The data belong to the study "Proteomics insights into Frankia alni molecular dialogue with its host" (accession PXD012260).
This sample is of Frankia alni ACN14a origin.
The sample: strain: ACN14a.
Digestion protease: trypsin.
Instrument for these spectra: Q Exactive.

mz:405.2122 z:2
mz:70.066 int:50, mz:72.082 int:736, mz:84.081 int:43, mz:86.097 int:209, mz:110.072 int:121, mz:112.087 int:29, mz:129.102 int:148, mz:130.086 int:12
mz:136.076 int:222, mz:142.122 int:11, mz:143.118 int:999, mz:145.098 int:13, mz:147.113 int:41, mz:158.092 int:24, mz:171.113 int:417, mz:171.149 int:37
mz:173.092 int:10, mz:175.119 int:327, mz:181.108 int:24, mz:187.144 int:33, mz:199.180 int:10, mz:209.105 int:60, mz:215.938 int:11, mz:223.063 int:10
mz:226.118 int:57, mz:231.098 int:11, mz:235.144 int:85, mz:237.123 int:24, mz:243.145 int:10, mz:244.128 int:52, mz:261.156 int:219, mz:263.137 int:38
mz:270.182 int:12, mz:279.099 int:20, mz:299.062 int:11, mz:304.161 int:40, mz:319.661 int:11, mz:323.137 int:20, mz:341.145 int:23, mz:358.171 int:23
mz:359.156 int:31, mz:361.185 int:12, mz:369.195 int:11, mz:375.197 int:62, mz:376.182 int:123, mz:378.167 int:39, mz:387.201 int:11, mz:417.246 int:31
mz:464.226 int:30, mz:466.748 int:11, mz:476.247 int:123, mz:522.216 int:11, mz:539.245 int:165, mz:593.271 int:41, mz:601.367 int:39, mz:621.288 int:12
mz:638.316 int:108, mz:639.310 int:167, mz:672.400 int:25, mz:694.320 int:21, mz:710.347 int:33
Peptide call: VAYTAER
How sure: very high
Molecular formula: C35H56N10O12 | Share of listed intensity explained: 60% | Bond coverage: 6 of 6 | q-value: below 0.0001 | Taxon: Frankia alni | Measured neutral mass: 808.410 Da
What each peak is:
mz,ion
143.118,a2
72.082,imm. V
171.113,b2
175.119,y1
136.076,imm. Y
639.310,y5
476.247,y4
375.197,y3
304.161,y2
710.347,y6
112.087,imm. R-17
158.092,y1-17
358.171,y3-17
145.098,int. TA-28
173.092,int. TA
Another precursor seems to contribute: AVVYDNK, charge 2, m/z 404.71; its peaks: y1 147.113, y2 261.156, b3 270.182, y3 376.182, y4 539.245, y5 638.316